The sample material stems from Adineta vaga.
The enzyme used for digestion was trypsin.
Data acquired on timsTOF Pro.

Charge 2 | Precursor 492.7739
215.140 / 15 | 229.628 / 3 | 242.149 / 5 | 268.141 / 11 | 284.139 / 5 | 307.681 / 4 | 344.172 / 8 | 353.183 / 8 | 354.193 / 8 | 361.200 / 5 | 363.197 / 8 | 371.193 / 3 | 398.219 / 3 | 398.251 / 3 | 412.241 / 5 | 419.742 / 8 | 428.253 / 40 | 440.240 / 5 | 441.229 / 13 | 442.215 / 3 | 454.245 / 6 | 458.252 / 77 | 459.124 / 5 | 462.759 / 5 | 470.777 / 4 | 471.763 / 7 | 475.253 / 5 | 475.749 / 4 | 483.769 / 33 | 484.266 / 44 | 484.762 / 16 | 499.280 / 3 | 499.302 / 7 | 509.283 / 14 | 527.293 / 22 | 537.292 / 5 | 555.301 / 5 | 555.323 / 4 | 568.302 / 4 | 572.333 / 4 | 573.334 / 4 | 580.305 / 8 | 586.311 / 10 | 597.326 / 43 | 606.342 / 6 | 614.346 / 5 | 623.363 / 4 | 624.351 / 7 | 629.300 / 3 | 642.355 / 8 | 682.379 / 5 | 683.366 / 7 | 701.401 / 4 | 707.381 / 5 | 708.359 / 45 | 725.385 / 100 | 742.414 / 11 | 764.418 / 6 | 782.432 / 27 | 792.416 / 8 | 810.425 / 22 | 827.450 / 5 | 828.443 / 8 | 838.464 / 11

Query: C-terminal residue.
Arginine, R.

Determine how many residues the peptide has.
Number of residues: 7.

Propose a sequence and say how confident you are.
* EIQRPWR [99%]

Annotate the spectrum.
a2	215.140
IQ internal	242.149
PW internal	284.139
y4^2+	307.681
y2-17	344.172
b3-18	353.183
y2	361.200
y5-17^2+	363.197
b3	371.193
IQR internal	398.251
y6-17^2+	419.742
y6^2+	428.253
y3-18	440.240
y3-17	441.229
y3	458.252
parent-18^2+	483.769
parent-17^2+	484.266
a4	499.302
b4-18	509.283
b4	527.293
QRPW internal	568.302
y4-17	597.326
b5-18	606.342
b5	624.351
y5-17	725.385
y5	742.414
a6	782.432
b6-18	792.416
b6	810.425
y6-17	838.464

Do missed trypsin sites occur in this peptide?
None were missed.

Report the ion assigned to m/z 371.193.
The peak at m/z 371.193 is assigned to b3, which represents the first 3 residues (EIQ), charge 1+.

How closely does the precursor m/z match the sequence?
The calculated value is m/z 492.7723, and the resulting error is +3.2 ppm.

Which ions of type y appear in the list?
y2, y3, y4, y5 and y6.